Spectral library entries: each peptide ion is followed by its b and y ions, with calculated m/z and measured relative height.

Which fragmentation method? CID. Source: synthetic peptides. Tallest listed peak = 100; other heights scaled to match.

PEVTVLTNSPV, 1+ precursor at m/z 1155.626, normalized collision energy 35
326.171	2	b3
416.214	3	y4
427.219	1	b4
526.287	9	b5
630.346	12	y6
639.371	18	b6
729.414	2	y7
740.419	12	b7
830.462	4	y8
854.462	17	b8
929.530	2	y9
941.494	100	b9
1038.547	7	b10

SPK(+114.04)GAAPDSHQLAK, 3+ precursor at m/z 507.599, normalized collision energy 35
147.113	2	y1
185.092	5	b2
218.150	4	y2
278.148	1	b5^2
298.679	7	y5^2
313.666	5	b6^2
331.234	4	y3
342.195	67	y6^2
362.193	2	b7^2
399.709	3	y7^2
419.706	5	b8^2
427.230	50	b3
448.235	100	y8^2
459.293	14	y4
463.222	12	b9^2
483.754	22	y9^2
484.251	13	b4
519.272	4	y10^2
531.752	8	b10^2
547.783	80	y11^2
555.289	9	b5
596.352	27	y5
626.326	34	b6
652.323	17	b12^2
668.852	43	y12^2
683.383	11	y6
687.842	40	b13^2
717.378	3	y13^2
723.378	7	b7
798.410	7	y7
838.405	19	b8
895.463	11	y8
925.437	3	b9

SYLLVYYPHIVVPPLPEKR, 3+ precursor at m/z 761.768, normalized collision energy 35
251.103	9	b2
303.214	2	y2
364.187	16	b3
418.753	10	y7^2
432.257	3	y3
468.287	2	y8^2
477.271	12	b4
517.821	2	y9^2
529.309	3	y4
568.792	1	b9^2
574.364	3	y10^2
576.339	14	b5
625.334	3	b10^2
642.393	5	y5
642.893	10	y11^2
674.869	3	b11^2
691.419	19	y12^2
724.403	10	b12^2
739.403	16	b6
772.951	9	y13^2
821.456	2	b14^2
836.499	8	y7
854.483	100	y14^2
902.466	5	b7
904.017	85	y15^2
926.524	3	b16^2
935.567	4	y8
960.559	46	y16^2
991.045	2	b17^2
999.519	4	b8
1017.101	22	y17^2
1034.636	4	y9
1055.093	2	b18^2
1098.633	4	y18^2
1136.578	1	b9
1147.720	2	y10
1249.662	1	b10
1447.798	2	b12

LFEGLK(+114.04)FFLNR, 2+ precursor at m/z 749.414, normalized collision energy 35
261.160	11	b2
289.162	20	y2
390.202	8	b3
402.246	35	y3
447.224	7	b4
469.764	6	y6^2
526.306	4	y7^2
549.314	55	y4
554.817	11	y8^2
560.308	12	b5
605.337	1	b9^2
619.338	39	y9^2
692.872	51	y10^2
696.383	100	y5
802.446	35	b6
938.521	65	y6
949.514	26	b7
1051.605	10	y7
1096.583	22	b8
1108.626	50	y8
1209.667	22	b9
1237.669	18	y9
1323.710	9	b10

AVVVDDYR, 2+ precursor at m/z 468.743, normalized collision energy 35
171.113	27	b2
175.119	2	y1
270.181	28	b3
338.182	12	y2
369.250	15	b4
383.690	46	y6^2
433.224	4	y7^2
453.209	6	y3
484.277	3	b5
568.236	39	y4
599.304	7	b6
667.305	62	y5
766.373	100	y6

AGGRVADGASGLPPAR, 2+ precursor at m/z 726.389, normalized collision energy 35
342.188	4	b4
343.209	1	y3
378.193	1	b9^2
413.233	2	y9^2
440.262	14	y4
441.257	3	b5
450.220	1	b11^2
470.746	2	y10^2
506.265	2	y11^2
512.294	4	b6
553.346	2	y5
555.289	4	b13^2
603.815	2	b14^2
610.367	8	y6
627.321	87	b7
633.849	7	y13^2
639.333	2	b15^2
662.360	94	y14^2
684.342	6	b8
690.871	23	y15^2
697.399	8	y7
755.379	1	b9
768.436	2	y8
825.458	100	y9
842.411	1	b10
899.433	3	b11
940.485	6	y10
1011.522	7	y11
1012.517	19	b12
1109.570	1	b13
1110.590	8	y12
1277.660	4	b15
1323.713	1	y14

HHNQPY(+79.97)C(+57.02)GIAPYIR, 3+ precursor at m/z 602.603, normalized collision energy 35
175.119	1	y1
259.117	1	b4^2
275.125	13	b2
288.203	2	y2
310.182	4	y5^2
429.158	26	b6^2
451.266	5	y3
475.250	12	y8^2
509.173	30	b7^2
517.227	43	b4
537.684	48	b8^2
548.319	76	y4
594.226	75	b9^2
596.765	2	y9^2
619.356	72	y5
629.745	49	b10^2
645.291	100	y10^2
709.320	2	y11^2
732.440	9	y6
759.803	2	b12^2
766.342	3	y12^2
789.462	30	y7
816.345	5	b13^2
857.309	7	b6
949.492	11	y8
1017.340	3	b7
1074.361	4	b8
1187.445	2	b9
1258.482	2	b10

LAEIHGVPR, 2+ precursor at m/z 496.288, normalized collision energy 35
175.119	3	y1
185.128	15	b2
272.172	30	y2
283.164	24	y5^2
314.171	33	b3
339.706	22	y6^2
371.240	7	y3
404.227	33	y7^2
409.232	1	b8^2
427.255	12	b4
428.262	84	y4
439.746	33	y8^2
564.314	39	b5
565.320	100	y5
621.336	7	b6
678.405	22	y6
720.404	31	b7
807.447	16	y7
878.484	2	y8

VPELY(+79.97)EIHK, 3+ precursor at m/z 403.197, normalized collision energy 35
147.113	3	y1
197.128	3	b2
199.132	3	y3^2
284.172	2	y2
326.171	6	b3
385.168	19	y5^2
397.256	6	y3
441.710	1	y6^2
506.231	12	y7^2
526.298	1	y4
531.239	4	b8^2
554.757	100	y8^2
811.327	1	b6
882.412	1	y6

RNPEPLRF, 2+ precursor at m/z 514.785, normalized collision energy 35
166.086	3	y1
249.127	1	b4^2
271.151	15	b2
297.653	3	b5^2
322.187	4	y2
368.204	5	b3
379.713	2	y6^2
432.246	80	b7^2
436.735	2	y7^2
497.247	100	b4
532.324	68	y4
594.299	3	b5
661.367	1	y5
707.383	24	b6
758.420	41	y6
863.485	2	b7
872.462	23	y7

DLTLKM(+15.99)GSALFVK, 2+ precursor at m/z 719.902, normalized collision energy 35
229.118	6	b2
246.181	12	y2
330.166	29	b3
393.250	29	y3
443.250	12	b4
467.239	6	b9^2
498.781	29	y9^2
506.334	12	y4
523.781	12	b10^2
555.323	35	y10^2
577.371	12	y5
597.315	12	b11^2
605.847	82	y11^2
662.389	88	y12^2
664.403	12	y6
868.460	100	y8
933.471	24	b9
996.555	53	y9
1046.555	29	b10
1109.639	18	y10
1193.623	24	b11
1210.686	6	y11
1292.692	18	b12

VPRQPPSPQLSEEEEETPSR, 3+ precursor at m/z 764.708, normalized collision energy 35
241.148	3	b4^2
262.151	2	y2
289.674	1	b5^2
295.151	1	y5^2
338.200	1	b6^2
353.230	6	b3
359.204	61	y3
359.672	15	y6^2
381.716	7	b7^2
430.243	4	b8^2
460.251	66	y4
481.288	34	b4
488.715	2	y8^2
494.272	26	b9^2
550.814	75	b10^2
553.236	2	y9^2
578.341	3	b5
589.294	46	y5
594.330	36	b11^2
596.752	3	y10^2
653.294	7	y11^2
658.852	61	b12^2
717.323	5	y12^2
718.337	100	y6
723.373	69	b13^2
787.894	50	b14^2
809.366	1	y14^2
847.379	55	y7
852.415	57	b15^2
857.892	3	y15^2
859.478	2	b8
906.418	57	y16^2
916.937	88	b16^2
967.461	93	b17^2
970.448	5	y17^2
976.422	59	y8
987.537	16	b9
1015.987	5	b18^2
1048.498	8	y18^2
1059.503	8	b19^2
1097.025	6	y19^2
1100.621	14	b10
1105.464	34	y9
1187.653	5	b11
1192.496	63	y10
1305.580	21	y11
1316.696	3	b12
1433.639	2	y12
1530.692	2	y13